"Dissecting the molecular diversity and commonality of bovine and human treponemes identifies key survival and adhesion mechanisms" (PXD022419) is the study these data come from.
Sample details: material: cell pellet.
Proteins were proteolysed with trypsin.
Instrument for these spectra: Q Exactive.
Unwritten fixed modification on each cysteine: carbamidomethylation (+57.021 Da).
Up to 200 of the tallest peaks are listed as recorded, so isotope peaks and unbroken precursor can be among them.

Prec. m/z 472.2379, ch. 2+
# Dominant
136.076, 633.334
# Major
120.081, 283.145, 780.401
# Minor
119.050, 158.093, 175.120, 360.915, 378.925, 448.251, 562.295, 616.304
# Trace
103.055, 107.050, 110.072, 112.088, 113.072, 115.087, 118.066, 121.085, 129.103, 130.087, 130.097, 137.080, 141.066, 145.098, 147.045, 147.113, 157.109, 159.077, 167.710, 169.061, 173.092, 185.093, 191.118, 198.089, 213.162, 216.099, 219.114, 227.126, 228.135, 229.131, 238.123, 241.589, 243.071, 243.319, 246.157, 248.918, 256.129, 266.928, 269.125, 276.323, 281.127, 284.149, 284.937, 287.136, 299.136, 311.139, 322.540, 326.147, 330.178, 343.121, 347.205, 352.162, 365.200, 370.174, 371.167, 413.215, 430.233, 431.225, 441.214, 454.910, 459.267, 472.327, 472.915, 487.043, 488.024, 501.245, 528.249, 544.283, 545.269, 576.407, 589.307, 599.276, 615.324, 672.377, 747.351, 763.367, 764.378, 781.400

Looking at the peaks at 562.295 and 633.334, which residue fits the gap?
gap=71.039; residue=alanine (A); residue mass=71.037

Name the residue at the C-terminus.
R = arginine.

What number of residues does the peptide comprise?
Its length is 8 residues.

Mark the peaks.
175.12 y1+, 246.16 y2+, 347.21 y3+, 448.25 y4+, 562.30 y5+, 633.33 y6+, 780.40 y7+, 311.14 b2+, 157.11 y1-H2O+, 158.09 y1-NH3+, 229.13 y2-NH3+, 330.18 y3-NH3+, 431.23 y4-NH3+, 544.28 y5-H2O+, 545.27 y5-NH3+, 615.32 y6-H2O+, 616.30 y6-NH3+, 283.15 a2+, 145.10 int(TA-CO), 173.09 int(TA), 191.12 int(FA-CO), 198.09 int(NT-H2O), 216.10 int(NT), 219.11 int(FA), 269.13 int(ANT-H2O), 287.14 int(ANT), 112.09 Imm-R-NH3, 120.08 Imm-F, 136.08 Imm-Y, 121.09 Imm-F isotope, 137.08 Imm-Y isotope, 284.15 a2+ isotope, 781.40 y7+ isotope

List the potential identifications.
YFANTTAR
Probability: 99%
Other contenders: none close

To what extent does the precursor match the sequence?
+5.6 ppm, based on a calculated m/z of 472.2352.

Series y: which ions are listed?
y1, y2, y3, y4, y5, y6 and y7.